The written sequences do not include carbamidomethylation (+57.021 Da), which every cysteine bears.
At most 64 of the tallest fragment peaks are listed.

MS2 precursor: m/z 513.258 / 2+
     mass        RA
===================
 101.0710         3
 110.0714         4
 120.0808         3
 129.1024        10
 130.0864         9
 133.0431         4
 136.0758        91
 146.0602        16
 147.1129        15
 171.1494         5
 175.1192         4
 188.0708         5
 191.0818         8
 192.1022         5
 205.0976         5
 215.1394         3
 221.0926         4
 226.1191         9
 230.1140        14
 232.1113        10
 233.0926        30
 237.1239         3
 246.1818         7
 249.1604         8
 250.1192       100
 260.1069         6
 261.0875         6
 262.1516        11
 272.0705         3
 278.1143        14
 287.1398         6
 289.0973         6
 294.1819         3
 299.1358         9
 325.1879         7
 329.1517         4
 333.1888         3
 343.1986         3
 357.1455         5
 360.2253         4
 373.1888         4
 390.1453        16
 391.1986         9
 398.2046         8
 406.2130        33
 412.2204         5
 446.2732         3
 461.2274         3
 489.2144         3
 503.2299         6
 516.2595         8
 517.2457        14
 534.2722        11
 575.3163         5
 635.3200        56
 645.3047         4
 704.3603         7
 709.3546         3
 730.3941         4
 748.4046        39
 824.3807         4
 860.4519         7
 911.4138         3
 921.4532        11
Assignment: NYLTQCVK
Probability correct: 0.99
Formula: C44H72N12O14S
Protein's organism: Fusobacterium nucleatum
Precursor neutral mass: 1024.501 Da
What each peak is: Q immonium (101.0710), y1-H2O (129.1024), y1-NH3 (130.0864), C(cam) immonium (133.0431), Y immonium (136.0758), y1 (147.1129), internal LT (215.1394), internal TQ (230.1140), y2 (246.1818), a2 (250.1192), b2-H2O (260.1069), b2-NH3 (261.0875), b2 (278.1143), internal QC (289.0973), internal LTQ-H2O (325.1879), internal LTQ (343.1986), b3-H2O (373.1888), internal TQC (390.1453), b3 (391.1986), y3 (406.2130), internal TQCV (489.2144), internal LTQC (503.2299), y4-H2O (516.2595), y4-NH3 (517.2457), y4 (534.2722), y5 (635.3200), y6-H2O (730.3941), y6 (748.4046)

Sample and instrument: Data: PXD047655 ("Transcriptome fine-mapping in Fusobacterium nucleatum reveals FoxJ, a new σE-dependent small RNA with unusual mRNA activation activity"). Organism(s): Fusobacterium nucleatum subsp. nucleatum ATCC 23726. Peptides were produced with trypsin as the protease. The instrument was Orbitrap Fusion, and the fragmentation method was HCD.